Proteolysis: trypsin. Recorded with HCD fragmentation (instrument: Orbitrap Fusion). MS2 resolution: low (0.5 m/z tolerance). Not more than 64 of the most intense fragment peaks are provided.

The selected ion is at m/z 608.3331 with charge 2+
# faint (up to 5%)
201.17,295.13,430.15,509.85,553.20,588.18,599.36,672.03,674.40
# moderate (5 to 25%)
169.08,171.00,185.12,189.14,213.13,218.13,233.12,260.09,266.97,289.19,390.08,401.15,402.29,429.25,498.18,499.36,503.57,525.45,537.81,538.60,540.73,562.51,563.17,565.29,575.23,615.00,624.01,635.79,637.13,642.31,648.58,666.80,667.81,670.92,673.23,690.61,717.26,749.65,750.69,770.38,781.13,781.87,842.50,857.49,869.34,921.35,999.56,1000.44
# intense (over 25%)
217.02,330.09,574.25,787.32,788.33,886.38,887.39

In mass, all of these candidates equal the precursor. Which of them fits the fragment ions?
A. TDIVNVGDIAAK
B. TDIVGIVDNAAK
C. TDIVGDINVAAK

A, peptide TDIVNVGDIAAK.

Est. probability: 99%
Interpreted peaks:
189.14 → a2
201.17 → y2-17
217.02 → b2
218.13 → y2
289.19 → y3
330.09 → b3
401.15 → a4
402.29 → y4
429.25 → b4
430.15 → b4+i
574.25 → y6
575.23 → y6+i
599.36 → p-18^2
642.31 → b6
673.23 → y7
674.40 → y7+i
770.38 → y8-17
787.32 → y8
788.33 → y8+i
869.34 → y9-17
886.38 → y9
887.39 → y9+i
999.56 → y10
1000.44 → y10+i